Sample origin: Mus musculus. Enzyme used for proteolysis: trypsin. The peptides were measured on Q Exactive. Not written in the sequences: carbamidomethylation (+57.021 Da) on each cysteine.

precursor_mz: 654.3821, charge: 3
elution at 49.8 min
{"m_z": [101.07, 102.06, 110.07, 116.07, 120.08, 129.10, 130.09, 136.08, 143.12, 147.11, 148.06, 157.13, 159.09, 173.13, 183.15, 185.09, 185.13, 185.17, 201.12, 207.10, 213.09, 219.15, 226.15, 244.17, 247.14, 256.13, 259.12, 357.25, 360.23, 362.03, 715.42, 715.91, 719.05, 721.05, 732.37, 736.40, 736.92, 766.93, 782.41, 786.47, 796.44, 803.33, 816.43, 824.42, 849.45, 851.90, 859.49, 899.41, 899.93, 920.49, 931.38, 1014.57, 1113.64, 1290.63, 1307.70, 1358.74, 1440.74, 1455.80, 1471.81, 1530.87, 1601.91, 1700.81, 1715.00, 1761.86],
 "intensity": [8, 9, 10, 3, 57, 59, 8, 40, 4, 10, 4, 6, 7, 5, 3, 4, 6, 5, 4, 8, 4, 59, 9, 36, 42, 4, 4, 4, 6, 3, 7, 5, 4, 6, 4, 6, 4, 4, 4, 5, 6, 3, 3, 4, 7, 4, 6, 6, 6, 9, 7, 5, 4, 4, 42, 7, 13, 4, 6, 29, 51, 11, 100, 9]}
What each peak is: y(1) = 147.11 | y(2) = 244.17 | y(3) = 357.25 | y(7) = 786.47 | y(9) = 1014.57 | y(10) = 1113.64 | y(13)(2+) = 715.42 | y(14) = 1530.87 | y(15) = 1601.91 | y(16) = 1715.00 | b(2) = 247.14 | b(3) = 360.23 | b(16)(2+) = 859.49 | y(1)-H2O = 129.10 | y(1)-NH3 = 130.09 | y(2)-H2O = 226.15 | a(2) = 219.15 | int IA-CO = 157.13 | int IS-CO = 173.13 | int IA = 185.13 | int IS = 201.12 | immonium F = 120.08
Proposed peptide: FVIATSTKVDISDVKIPK
Reliability: 99%
PTMs: none
Calculated monoisotopic mass: 1960.1245 Da
Error: -0.0 ppm
Matched intensity: 63%
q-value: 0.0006
Source protein: Large ribosomal subunit protein eL6 (Rpl6, P47911)
Residues: 201-218
Observed mass: 1960.124 Da
Order taken from the database: F1-V2, S6-K8, D10-I11, S12-K15